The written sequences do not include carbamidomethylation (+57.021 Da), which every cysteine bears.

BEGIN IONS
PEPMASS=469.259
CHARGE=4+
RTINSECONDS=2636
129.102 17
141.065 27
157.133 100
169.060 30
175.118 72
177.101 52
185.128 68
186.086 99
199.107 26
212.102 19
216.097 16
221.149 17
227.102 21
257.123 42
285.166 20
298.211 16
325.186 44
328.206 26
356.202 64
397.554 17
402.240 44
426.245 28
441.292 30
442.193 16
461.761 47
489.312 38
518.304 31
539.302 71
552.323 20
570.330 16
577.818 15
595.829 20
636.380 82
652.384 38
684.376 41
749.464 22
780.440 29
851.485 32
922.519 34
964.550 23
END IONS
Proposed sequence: RQAITNPENTIFSVKR [99%]
Calculated monoisotopic mass: 1873.0170 Da; Share of listed intensity explained: 32%; Bonds covered: 9 of 15; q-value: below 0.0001; Protein: Chaperone protein DnaK (dnaK, A0A0K2GDF1); Residues: 56-71; Precursor neutral mass: 1873.007 Da; Order not shown by the fragments: R1-Q2, I4-T5, P7-E8, N9-T10, S13-K15
Fragment matches:
636.380 → y5
175.118 → y1
356.202 → b3
684.376 → b6
489.312 → y4
328.206 → a3
964.550 → y8
749.464 → y6
552.323 → b5-H2O
595.829 → y10++
285.166 → b2
397.554 → y10+++
570.330 → b5
442.193 → internal TNPE

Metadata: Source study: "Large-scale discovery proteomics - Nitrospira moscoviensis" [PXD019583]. Biological source: Nitrospira moscoviensis. Conditions of this sample: run type: fraction series; strain: M-1; genome: NZ_CP011801.1; material: cells; medium: NOB mineral salts medium with nitrite; setting: membrane bioreactor, steady state; extract: soluble protein fraction, high pH reversed-phase fractionated; fraction: high pH fraction 6. The protease used was trypsin. Acquired on Q Exactive.